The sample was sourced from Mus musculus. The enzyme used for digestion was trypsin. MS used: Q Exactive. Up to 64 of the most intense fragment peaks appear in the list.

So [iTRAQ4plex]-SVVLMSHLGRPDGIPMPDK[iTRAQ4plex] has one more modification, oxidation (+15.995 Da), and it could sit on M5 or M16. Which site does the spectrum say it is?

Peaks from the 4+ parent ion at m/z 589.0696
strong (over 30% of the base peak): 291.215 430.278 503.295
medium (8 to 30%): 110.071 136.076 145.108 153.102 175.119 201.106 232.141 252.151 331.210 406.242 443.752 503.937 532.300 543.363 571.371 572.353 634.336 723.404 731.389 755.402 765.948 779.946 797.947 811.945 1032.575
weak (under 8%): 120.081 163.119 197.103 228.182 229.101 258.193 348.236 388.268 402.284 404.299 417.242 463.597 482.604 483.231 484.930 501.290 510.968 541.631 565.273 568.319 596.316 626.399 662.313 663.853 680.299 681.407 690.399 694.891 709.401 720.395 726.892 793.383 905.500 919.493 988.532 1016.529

It sits on M5: [iTRAQ4plex]-SVVLM[Oxidation]SHLGRPDGIPMPDK[iTRAQ4plex]. M5 fits b13^3 at 503.937, y5 at 731.389 and b13^2 at 755.402; the alternative, M16, fails to.

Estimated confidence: 99%
Annotation:
- y3, 503.295
- y1, 291.215
- b3, 430.278
- b13^2, 755.402
- imm(H), 110.071
- y2, 406.242
- internal-PM-CO, 201.106
- b4, 543.363
- b2, 331.210
- whole tag, 145.108
- y3^2, 252.151
- y5, 731.389
- y4, 634.336
- b13^3, 503.937
- b1, 232.141
- b14^2, 811.945
- a3, 402.284
- internal-PM, 229.101
- b12^3, 484.930
- b12^2, 726.892
- y12^2, 720.395
- b5-CH4SO, 626.399
- b5, 690.399
- y11^2, 663.853
- y8, 1016.529
- b14^3, 541.631